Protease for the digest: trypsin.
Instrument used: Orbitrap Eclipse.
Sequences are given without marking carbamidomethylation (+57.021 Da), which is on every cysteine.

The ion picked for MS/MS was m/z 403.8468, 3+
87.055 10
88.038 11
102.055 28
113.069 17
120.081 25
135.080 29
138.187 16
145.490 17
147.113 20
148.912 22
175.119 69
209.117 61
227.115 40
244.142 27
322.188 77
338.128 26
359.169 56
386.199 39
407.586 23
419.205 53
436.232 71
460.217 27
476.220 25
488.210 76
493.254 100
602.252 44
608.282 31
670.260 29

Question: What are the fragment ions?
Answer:
175.119 → y1
322.188 → y2
436.232 → y3
493.254 → y4
608.282 → y5
244.142 → b2
359.169 → b3
488.210 → b4
602.252 → b5
419.205 → y3-NH3
227.115 → b2-NH3
460.217 → a4
87.055 → imm N
88.038 → imm D
102.055 → imm E
120.081 → imm F

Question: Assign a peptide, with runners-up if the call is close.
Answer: SRDENDGNFR
Probability: 0.99

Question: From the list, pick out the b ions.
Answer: b2, b3, b4 and b5.

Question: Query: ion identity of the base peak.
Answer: The peak at m/z 493.254 is y4: the last 4 residues (GNFR), charge 1+.

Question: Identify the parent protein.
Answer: Alpha-carbonic anhydrase domain-containing protein (TGME49_297070, S8FBC4), residues 429 to 438.